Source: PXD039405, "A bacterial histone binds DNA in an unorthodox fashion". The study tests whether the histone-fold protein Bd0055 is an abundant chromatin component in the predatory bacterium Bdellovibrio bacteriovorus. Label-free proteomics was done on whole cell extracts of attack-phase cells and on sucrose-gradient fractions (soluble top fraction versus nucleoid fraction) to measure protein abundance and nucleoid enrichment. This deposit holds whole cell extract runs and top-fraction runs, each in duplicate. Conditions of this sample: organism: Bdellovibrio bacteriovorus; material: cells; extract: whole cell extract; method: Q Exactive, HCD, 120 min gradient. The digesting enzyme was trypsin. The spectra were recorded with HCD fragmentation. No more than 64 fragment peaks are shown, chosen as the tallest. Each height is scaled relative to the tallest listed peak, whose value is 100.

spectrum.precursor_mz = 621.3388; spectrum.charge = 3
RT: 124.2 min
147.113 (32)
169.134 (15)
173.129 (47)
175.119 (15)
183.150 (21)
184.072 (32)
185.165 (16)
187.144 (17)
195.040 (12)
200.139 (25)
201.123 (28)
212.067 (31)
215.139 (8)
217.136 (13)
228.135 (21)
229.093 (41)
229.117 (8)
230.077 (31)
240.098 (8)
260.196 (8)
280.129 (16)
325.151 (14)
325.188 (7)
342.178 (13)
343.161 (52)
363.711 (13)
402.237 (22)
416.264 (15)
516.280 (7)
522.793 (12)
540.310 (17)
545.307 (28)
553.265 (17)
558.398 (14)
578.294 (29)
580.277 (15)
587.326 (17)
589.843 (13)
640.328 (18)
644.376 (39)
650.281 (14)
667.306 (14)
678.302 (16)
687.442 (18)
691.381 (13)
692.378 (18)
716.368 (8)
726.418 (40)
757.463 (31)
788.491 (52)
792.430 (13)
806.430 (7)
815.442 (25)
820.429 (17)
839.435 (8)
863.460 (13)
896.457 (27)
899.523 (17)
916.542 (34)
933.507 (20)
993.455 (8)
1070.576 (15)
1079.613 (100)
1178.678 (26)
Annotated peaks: 147.113 (y1+ +K), 260.196 (y2+ +I), 187.144 (y3++ +L), 558.398 (y4+ +K(+57.02)), 687.442 (y5+ +E), 788.491 (y6+ +T), 916.542 (y7+ +Q), 1079.613 (y8+ +Y), 540.310 (y8++), 1178.678 (y9+ +V), 589.843 (y9++), 545.307 (y13+++), 229.093 (b2+ +NN), 342.178 (b3+ +L), 899.523 (y7-NH3+), 212.067 (b2-NH3+), 325.151 (b3-NH3+), 667.306 (b6-NH3+), 343.161 (internal NLD)
Ranked matches:
1. NNLDNLVYQTEK(+57.02)LIK (0.90)
Theoretical neutral mass: 1860.9945 Da
Precursor error: +0.0 ppm
Cleavages seen: 11 of 14
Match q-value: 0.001
Precursor neutral mass: 1860.995 Da